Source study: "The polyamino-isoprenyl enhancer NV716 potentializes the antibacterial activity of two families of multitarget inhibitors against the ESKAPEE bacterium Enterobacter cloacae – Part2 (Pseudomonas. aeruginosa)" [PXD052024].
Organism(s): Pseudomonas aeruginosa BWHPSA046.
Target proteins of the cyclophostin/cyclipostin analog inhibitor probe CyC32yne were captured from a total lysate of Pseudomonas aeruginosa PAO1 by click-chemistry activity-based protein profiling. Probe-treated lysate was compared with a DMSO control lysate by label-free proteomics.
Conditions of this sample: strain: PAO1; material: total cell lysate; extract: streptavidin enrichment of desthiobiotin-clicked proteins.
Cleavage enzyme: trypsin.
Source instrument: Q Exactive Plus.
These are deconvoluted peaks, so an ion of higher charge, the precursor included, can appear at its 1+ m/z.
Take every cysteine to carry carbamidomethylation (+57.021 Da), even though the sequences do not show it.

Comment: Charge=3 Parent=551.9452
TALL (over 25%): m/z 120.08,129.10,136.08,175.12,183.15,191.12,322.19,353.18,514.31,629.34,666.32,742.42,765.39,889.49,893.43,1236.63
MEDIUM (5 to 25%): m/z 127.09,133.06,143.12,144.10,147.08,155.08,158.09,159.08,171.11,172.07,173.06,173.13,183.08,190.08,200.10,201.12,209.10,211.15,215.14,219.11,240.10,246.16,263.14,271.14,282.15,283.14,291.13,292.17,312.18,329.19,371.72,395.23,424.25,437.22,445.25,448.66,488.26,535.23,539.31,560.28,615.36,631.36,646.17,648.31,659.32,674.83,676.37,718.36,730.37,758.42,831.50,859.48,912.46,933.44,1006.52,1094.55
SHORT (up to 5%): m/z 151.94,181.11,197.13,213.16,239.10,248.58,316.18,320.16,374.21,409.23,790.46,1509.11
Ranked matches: {"AFAQGGFADLHQVHR": "99%"}
PTMs: none
Molecular formula: C74H108N24O20
Error: -2.1 ppm
Share of listed intensity explained: 21%
Bonds covered: 8 of 14
Annotation:
120.08	imm(F)
175.12	y1
1236.63	y11
191.12	a2
219.11	b2
437.22	int ADLH
676.37	y5
488.26	y8^2
312.18	y2
718.36	y13^2
539.31	y4
395.23	y6^2
158.09	y1-NH3